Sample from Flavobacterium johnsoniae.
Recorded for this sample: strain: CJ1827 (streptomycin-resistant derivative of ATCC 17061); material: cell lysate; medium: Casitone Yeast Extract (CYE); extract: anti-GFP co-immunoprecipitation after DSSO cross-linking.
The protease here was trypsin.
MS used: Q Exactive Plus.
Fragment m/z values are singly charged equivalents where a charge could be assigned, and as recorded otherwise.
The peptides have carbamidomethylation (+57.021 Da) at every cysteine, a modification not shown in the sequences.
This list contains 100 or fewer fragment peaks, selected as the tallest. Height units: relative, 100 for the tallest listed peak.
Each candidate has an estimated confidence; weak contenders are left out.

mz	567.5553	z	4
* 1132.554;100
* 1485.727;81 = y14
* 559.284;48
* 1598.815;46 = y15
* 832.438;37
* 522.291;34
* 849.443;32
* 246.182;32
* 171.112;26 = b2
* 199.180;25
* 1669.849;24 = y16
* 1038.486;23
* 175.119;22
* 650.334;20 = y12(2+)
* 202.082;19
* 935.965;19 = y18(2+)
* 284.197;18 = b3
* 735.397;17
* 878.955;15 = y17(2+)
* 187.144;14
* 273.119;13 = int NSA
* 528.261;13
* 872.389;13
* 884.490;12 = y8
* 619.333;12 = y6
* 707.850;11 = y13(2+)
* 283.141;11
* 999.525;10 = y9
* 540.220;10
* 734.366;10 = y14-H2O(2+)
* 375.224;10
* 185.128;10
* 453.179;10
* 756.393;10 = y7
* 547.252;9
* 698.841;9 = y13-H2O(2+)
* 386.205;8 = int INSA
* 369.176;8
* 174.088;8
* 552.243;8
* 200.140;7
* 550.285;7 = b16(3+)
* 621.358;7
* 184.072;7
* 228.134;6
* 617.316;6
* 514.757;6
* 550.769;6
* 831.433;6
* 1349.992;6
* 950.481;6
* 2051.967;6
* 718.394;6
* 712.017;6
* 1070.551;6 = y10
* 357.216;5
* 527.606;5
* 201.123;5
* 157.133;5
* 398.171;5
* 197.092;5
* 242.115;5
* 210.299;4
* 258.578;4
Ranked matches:
* GLLINSAIADTQAN(deam)KHSEGAKK (confidence 98%)
Theoretical neutral mass: 2266.1917 Da
Precursor error: +0.2 ppm
Intensity explained: 36%
From protein: Tetratricopeptide repeat-containing protein (SAMN05444388_105333, A0A1M5PDG3)
Species: Flavobacterium johnsoniae
Measured neutral mass: 2266.192 Da